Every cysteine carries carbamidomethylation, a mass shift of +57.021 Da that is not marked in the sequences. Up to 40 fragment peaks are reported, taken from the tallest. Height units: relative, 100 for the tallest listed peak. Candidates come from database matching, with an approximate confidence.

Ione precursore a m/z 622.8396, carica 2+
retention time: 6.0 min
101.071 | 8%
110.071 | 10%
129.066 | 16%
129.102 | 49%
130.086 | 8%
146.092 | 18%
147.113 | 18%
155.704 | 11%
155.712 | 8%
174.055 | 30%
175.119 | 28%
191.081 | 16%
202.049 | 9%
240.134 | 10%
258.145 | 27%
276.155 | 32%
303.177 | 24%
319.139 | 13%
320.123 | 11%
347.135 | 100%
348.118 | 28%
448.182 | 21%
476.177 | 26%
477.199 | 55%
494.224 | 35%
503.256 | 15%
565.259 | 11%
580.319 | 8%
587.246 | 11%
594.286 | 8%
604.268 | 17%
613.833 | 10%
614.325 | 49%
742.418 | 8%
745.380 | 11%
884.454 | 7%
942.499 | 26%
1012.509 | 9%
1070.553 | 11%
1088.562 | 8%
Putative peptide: SKQRLEAEAGR
Probability: 0.90
Error: +1.1 ppm | Intensity explained: 25% | Cleavages seen: 4 of 10 | Protein: Plectin (PLEC, Q15149) | Observed mass: 1243.665 Da | Order not shown by the fragments: S1-R4, L5-E6, A7-E8, A9-G10
Fragment ions: 614.325: parent-NH3++, 175.119: y1, 942.499: b8, 303.177: y3, 503.256: y5, 745.380: y7, 1070.553: b10, 613.833: parent-H2O++, 1012.509: y9-NH3, 742.418: b6, 101.071: Imm-Q, 884.454: y8-NH3

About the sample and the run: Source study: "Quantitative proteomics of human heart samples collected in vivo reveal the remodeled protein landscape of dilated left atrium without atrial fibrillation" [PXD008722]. This one is from Homo sapiens. Sample details: material: right atrium biopsy; clinical group: mitral valve regurgitation; fraction: 8. Protein cleavage by trypsin. The instrument was Q Exactive, and the fragmentation method was HCD.